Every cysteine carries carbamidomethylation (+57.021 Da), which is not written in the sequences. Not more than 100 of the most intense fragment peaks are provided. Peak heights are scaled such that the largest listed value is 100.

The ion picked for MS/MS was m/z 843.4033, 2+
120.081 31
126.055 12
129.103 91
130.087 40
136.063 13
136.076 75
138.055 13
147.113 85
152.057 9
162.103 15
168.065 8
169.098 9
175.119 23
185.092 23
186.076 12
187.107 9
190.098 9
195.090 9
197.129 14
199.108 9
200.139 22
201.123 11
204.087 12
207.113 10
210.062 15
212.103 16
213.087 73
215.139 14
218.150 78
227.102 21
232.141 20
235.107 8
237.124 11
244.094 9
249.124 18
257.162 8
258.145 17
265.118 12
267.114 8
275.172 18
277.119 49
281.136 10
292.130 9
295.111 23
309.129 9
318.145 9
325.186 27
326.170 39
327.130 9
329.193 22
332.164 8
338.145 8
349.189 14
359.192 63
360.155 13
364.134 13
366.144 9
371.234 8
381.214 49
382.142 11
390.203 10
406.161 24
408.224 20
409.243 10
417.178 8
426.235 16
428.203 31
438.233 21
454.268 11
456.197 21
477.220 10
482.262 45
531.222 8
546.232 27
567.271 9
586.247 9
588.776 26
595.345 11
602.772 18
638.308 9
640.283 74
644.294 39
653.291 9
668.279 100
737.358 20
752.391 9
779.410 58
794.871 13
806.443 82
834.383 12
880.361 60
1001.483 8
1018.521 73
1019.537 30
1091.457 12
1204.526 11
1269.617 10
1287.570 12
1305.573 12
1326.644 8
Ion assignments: 147.113 -> y1 +K, 218.150 -> y2 +A, 381.214 -> y3 +Y, 482.262 -> y4 +T, 595.345 -> y5 +L, 806.443 -> y7 +PN, 1018.521 -> y9 +PD, 1269.617 -> y12 +GGH, 1326.644 -> y13 +G, 737.358 -> y14(2+) +F, 794.871 -> y15(2+) +D, 213.087 -> b2 +PD, 360.155 -> b3 +F, 417.178 -> b4 +G, 531.222 -> b6 +GG, 668.279 -> b7 +H, 880.361 -> b9 +PD, 1091.457 -> b11 +PN, 546.232 -> b11(2+), 1204.526 -> b12 +L, 602.772 -> b12(2+), 1305.573 -> b13 +T, 653.291 -> b13(2+), 129.103 -> y1-18, 130.087 -> y1-17, 200.139 -> y2-18, 201.123 -> y2-17, 1001.483 -> y9-17, 1287.570 -> b13-18, 644.294 -> b13-18(2+), 185.092 -> a2, 332.164 -> a3, 640.283 -> a7, 834.383 -> precursor-18(2+), 195.090 -> int GH, 197.129 -> int LT-18, 207.113 -> int YA-28, 212.103 -> int PN, 215.139 -> int LT, 235.107 -> int YA, 237.124 -> int TY-28, 265.118 -> int TY, 309.129 -> int GGGH, 325.186 -> int PNL, 327.130 -> int DPN, 426.235 -> int PNLT, 120.081 -> imm. F, 136.076 -> imm. Y
First choice: PDFGGGHPDPNLTYAK, confident, 99%
PTMs: none | Bonds covered: 12 of 15 | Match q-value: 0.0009

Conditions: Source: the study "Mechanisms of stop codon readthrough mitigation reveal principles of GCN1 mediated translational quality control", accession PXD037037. Species in the dataset: Caenorhabditis elegans and Homo sapiens. The peptides result from digestion with trypsin. The peptide ions were fragmented by HCD; the mass spectrometer was Q Exactive HF.